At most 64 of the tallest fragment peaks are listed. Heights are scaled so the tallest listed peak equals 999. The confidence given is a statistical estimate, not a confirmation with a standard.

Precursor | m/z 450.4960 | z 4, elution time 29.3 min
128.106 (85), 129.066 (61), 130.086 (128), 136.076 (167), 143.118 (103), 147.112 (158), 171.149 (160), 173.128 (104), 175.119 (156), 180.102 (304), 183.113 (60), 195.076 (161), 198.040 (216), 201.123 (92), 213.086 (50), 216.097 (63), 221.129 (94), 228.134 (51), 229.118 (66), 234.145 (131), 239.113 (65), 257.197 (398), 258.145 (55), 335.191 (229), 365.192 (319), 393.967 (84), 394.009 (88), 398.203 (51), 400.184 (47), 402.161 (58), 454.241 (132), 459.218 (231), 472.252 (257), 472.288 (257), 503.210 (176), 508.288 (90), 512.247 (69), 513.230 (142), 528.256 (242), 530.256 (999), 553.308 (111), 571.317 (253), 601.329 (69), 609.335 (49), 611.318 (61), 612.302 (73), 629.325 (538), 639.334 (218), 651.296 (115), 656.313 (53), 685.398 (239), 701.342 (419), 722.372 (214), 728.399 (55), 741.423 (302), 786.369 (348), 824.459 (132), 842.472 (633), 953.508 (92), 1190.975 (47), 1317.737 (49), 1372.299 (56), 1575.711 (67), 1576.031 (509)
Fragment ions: 147.112 y1 | 234.145 y2 | 335.191 y3 | 472.252 y4 | 571.317 y5 | 741.423 y7 | 842.472 y8 | 530.256 b5 | 629.325 b6 | 728.399 b7 | 130.086 y1-17 | 454.241 y4-18 | 553.308 y5-18 | 824.459 y8-18 | 953.508 y9-17 | 398.203 b4-17 | 512.247 b5-18 | 513.230 b5-17 | 611.318 b6-18 | 612.302 b6-17 | 601.329 a6 | 173.128 int. VT-28 | 183.113 int. VT-18 | 201.123 int. VT | 239.113 int. HT | 400.184 int. ANDV | 402.161 int. TAND
Rank 1: KTANDVVTQTGIVHTSK
Reliability: confident, 99%
Other candidates: none
Modified residues: none
Chemical formula: C76H131N23O27
Mass error: -2.0 ppm
Bonds covered: 10 of 16
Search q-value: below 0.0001
Protein: SH3_10 domain-containing protein (A0A5K4F489)
Taxon: Schistosoma mansoni
Neutral mass: 1797.955 Da

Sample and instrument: organism=Schistosoma mansoni. The sample: material: esophageal fragment of adult worm; time: adult, 45 days after mouse infection. The peptides result from digestion with trypsin. Mass spectrometer used: Q Exactive HF.